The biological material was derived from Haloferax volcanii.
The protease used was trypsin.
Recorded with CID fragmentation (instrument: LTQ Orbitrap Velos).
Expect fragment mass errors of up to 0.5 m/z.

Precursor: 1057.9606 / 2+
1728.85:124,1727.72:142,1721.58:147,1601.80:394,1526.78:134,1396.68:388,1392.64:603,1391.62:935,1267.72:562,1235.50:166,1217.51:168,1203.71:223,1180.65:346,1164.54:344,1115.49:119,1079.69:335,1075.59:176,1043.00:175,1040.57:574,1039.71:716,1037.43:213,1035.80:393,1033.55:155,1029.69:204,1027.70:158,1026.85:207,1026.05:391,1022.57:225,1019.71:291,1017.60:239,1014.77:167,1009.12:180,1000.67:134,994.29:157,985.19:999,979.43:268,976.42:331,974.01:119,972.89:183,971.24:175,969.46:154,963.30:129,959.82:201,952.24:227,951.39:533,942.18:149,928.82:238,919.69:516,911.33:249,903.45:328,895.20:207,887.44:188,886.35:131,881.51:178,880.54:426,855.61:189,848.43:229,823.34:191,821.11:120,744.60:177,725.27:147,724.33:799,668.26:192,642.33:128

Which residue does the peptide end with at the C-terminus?
The residue is glutamine (Q).

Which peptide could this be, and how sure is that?
MQQSDEESTQARPLGM(ox)YQ
Certainty: 0.99

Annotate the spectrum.
985.19 = b17++; 1391.62 = b12; 724.33 = y6; 1392.64 = b12 isotope; 1267.72 = y11; 951.39 = y8; 880.54 = y7; 1601.80 = b14; 1396.68 = y12; 1180.65 = y10; 1164.54 = b10; 1079.69 = y9; 903.45 = b16++; 848.43 = b7; 952.24 = y8 isotope; 881.51 = y7 isotope; 1217.51 = b11-H2O; 1235.50 = b11; 725.27 = y6 isotope; 1727.72 = y15; 1728.85 = y15 isotope; 821.11 = y14++ or b15-H2O++

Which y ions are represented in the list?
y6, y7, y8, y9, y10, y11, y12 and y15.

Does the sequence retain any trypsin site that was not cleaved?
No.

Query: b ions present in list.
b7, b10, b11, b12, b14, b16 and b17.

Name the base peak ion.
The signal at m/z 985.19 is annotated b17++: the first 17 residues (MQQSDEESTQARPLGMY), charge 2+.